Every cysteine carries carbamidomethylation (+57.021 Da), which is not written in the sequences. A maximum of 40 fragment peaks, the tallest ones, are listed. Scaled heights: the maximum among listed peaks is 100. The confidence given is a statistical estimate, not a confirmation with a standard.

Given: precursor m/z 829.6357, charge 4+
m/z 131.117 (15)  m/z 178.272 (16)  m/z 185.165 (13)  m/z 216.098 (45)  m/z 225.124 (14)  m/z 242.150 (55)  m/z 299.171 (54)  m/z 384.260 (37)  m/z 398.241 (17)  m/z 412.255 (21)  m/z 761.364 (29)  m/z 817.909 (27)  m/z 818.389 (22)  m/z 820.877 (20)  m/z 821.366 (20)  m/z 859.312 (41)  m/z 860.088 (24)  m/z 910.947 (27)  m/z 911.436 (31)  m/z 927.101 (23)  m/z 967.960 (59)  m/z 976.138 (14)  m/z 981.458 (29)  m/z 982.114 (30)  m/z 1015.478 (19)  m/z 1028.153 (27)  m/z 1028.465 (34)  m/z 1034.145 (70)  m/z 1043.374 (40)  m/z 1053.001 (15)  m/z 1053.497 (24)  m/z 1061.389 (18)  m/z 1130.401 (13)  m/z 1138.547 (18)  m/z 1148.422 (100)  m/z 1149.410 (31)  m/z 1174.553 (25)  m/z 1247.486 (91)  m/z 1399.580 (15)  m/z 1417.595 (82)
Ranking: {"SQGTYSDTKENGINGELTSADRETAEEVSAR": "strong, 90%"}
Formula: C133H215N41O58 | Precursor error: +0.1 ppm | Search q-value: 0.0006 | Protein match: Microtubule-associated protein 2 (Map2, P20357) | Observed mass: 3314.514 Da
Ion assignments:
761.364 → y7
817.909 → y15++
910.947 → y17++
967.960 → y18++
1053.001 → y20++
1174.553 → y22++
927.101 → y26+++
981.458 → y27+++
1034.145 → y29+++
216.098 → b2
1015.478 → y19-H2O++
1053.497 → y20++ M+1

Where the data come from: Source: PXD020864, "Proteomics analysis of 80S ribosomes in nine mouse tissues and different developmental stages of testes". Species of origin: Mus musculus. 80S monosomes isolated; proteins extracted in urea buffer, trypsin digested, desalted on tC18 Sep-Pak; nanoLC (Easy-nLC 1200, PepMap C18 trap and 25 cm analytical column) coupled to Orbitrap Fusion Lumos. Protease: trypsin. MS instrument: Orbitrap Fusion Lumos | fragmentation: HCD.